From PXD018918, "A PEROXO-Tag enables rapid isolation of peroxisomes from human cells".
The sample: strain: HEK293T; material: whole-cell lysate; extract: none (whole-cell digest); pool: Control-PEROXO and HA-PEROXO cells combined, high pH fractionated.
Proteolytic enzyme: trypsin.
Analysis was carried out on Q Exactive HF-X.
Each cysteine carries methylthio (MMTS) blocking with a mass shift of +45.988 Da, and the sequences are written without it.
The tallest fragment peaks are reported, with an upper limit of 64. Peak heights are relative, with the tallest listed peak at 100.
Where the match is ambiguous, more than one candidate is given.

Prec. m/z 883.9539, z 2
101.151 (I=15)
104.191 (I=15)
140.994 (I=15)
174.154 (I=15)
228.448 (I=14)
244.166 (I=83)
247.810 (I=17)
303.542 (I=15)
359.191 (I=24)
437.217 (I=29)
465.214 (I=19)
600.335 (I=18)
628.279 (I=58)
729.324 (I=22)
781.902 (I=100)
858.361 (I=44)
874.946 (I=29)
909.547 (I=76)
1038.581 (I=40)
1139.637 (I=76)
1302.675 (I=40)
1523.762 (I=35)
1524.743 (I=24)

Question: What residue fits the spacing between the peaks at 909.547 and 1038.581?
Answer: Peak-to-peak difference 129.034; matches glutamate (E), residue mass 129.043.

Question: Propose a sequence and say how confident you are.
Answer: FGPYYTEPVIAGLDPK (confident)

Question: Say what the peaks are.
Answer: 781.90 [y14(2+)], 244.17 [y2], 1139.64 [y11], 909.55 [y9], 628.28 [b5], 858.36 [b7], 1038.58 [y10], 1302.68 [y12], 1523.76 [b14], 874.95 [p-H2O(2+)], 437.22 [a4], 359.19 [y3], 729.32 [b6], 465.21 [b4], 600.34 [y6]

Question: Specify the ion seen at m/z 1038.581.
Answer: For m/z 1038.581, the assignment is y10: the last 10 residues (EPVIAGLDPK), charge 1+.

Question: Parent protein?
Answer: Proteasome subunit beta type-3 (PSMB3, P49720), residues 100 to 115.

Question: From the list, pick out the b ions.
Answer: b4, b5, b6, b7 and b14.

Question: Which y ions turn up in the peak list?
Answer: y2, y3, y6, y9, y10, y11, y12 and y14.